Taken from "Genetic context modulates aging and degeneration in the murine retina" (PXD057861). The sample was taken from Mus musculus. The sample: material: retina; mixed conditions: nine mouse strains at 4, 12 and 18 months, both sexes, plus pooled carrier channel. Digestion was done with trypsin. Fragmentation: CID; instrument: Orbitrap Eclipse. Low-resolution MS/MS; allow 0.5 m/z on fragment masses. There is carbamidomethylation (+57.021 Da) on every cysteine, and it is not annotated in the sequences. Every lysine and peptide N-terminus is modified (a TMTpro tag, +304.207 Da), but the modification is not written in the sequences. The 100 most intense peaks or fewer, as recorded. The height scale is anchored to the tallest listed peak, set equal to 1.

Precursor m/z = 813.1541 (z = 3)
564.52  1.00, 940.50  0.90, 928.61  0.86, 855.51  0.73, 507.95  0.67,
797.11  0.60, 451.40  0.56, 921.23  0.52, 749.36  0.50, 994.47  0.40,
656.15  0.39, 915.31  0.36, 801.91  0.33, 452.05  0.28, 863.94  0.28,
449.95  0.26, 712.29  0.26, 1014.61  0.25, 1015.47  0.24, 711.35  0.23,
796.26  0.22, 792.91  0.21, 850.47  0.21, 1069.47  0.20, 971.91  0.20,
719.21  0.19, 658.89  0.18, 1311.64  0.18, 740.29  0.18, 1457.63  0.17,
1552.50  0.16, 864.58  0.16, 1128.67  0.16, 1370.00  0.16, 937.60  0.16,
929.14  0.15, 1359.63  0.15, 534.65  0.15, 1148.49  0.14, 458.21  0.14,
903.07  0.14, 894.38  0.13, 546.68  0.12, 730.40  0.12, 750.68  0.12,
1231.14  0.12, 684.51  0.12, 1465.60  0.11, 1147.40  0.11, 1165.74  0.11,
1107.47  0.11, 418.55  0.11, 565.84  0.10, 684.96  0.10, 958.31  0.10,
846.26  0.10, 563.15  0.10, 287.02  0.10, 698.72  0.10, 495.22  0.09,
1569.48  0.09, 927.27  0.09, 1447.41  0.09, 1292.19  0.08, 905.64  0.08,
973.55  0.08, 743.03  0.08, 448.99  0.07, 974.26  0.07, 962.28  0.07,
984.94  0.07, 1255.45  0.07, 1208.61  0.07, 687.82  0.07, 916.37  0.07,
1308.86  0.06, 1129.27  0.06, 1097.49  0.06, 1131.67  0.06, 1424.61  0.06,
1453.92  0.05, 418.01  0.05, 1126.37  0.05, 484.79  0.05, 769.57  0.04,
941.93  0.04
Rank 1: LPLTWVLQNQQTFLK 0.99
Modified residues: only the fixed ones | Calculated mass: 2436.4390 Da | Precursor mass error: +0.6 ppm | Share of listed intensity explained: 42% | Bond coverage: 10 of 14 | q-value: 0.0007 | From protein: Transformation/transcription domain-associated protein (Trrap, A0A1D5RLL4) | Neutral mass: 2436.440 Da | Order not fixed by the main ion series: T4-W5, Q8-Q10, Q11-T12
Fragment matches:
451.40 y1
711.35 y3
940.50 y5
656.15 y8++
712.29 y9++
905.64 y12++
962.28 y13++
418.01 b1
915.31 b5
1014.61 b6
507.95 b6++
749.36 b10++
863.94 b12++
937.60 b13++
994.47 b14++
928.61 b13-H2O++
984.94 b14-H2O++
564.52 b7++ or y2
916.37 b5 isotope